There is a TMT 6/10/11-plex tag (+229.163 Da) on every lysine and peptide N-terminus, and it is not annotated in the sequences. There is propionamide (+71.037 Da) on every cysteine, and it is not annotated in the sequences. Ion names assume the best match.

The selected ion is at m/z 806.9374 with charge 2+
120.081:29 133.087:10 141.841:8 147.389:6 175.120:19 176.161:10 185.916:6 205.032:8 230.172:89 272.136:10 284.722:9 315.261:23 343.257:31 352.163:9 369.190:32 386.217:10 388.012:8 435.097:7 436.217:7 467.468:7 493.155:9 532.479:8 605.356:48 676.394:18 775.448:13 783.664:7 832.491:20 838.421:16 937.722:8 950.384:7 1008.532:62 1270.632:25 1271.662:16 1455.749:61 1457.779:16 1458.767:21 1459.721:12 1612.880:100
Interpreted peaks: 175.120 (y1 +R) | 386.217 (y3 +PN) | 838.421 (y7) | 1008.532 (y9 +AV) | 1270.632 (y11 +FD) | 343.257 (b1 +I) | 605.356 (b3 +FD) | 676.394 (b4 +A) | 775.448 (b5 +V) | 832.491 (b6 +G) | 272.136 (y2-17) | 369.190 (y3-17) | 315.261 (a1) | 1612.880 (prec) | 120.081 (immonium F) | 230.172 (intact tag)
Rank 1: IFDAVGFTFPNR (prob. 99%)
Theoretical neutral mass: 1611.8612 Da; Precursor error: -0.6 ppm; Explained intensity: 68%; Organism: Mus musculus; Measured neutral mass: 1611.860 Da

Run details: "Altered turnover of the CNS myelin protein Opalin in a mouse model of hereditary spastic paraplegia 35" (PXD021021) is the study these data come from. The sample analysed here came from Mus musculus. Experimental condition: material: brain myelin; mixed conditions: wild type and FA2H knockout at 6, 13 and 17 months. Digestion protease: trypsin. Analysis was carried out on LTQ Orbitrap Velos. Multiply charged fragments may be listed at their singly charged m/z, since the data were charge-deconvoluted.